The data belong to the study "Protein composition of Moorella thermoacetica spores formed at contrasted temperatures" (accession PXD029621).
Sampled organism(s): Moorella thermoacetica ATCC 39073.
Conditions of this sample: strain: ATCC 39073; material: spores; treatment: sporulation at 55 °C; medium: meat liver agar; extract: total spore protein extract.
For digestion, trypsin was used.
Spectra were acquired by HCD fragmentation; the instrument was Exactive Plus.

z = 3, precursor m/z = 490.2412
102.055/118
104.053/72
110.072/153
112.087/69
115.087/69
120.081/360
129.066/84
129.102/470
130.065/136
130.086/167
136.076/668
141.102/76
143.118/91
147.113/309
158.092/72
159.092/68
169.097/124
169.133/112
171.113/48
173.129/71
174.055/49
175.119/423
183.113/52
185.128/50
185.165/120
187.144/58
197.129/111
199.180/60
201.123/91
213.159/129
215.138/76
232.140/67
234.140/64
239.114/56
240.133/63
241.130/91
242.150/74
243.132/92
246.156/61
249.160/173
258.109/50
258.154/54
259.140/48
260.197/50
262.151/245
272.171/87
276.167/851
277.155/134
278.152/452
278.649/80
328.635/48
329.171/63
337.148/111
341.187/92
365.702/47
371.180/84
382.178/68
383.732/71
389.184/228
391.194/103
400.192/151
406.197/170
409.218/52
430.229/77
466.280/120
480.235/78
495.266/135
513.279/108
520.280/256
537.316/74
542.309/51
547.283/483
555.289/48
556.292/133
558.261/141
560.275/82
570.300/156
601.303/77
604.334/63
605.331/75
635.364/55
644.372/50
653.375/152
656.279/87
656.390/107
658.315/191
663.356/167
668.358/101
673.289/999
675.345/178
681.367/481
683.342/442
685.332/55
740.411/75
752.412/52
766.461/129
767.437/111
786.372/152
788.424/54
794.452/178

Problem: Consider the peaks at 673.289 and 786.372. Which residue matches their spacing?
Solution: Observed 113.083, residue mass 113.084, matched to leucine or isoleucine (L/I).

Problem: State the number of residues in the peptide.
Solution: The peptide has 12 residues.

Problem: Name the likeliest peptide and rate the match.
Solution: {"TREGNDLYLEMK": "99%"}

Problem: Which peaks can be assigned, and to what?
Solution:
  147.113 y1 +K
  278.152 y2 +M
  520.280 y4 +LE
  683.342 y5 +Y
  258.154 b2 +TR
  558.261 b5 +EGN
  673.289 b6 +D
  337.148 b6^2
  786.372 b7 +L
  129.102 y1-18
  130.086 y1-17
  389.184 y3-18
  241.130 b2-17
  328.635 b6-17^2
  406.197 int(YLE)
  102.055 imm. E
  104.053 imm. M
  112.087 imm. R-17
  136.076 imm. Y
Probably mixed in: ENRIPALQGVDTR [z=3] - y1 175.119, y2 276.167, y3 391.194, b3 400.192, b4 513.279, y5 547.283, y6 675.345, b6 681.367, y7 788.424, b7 794.452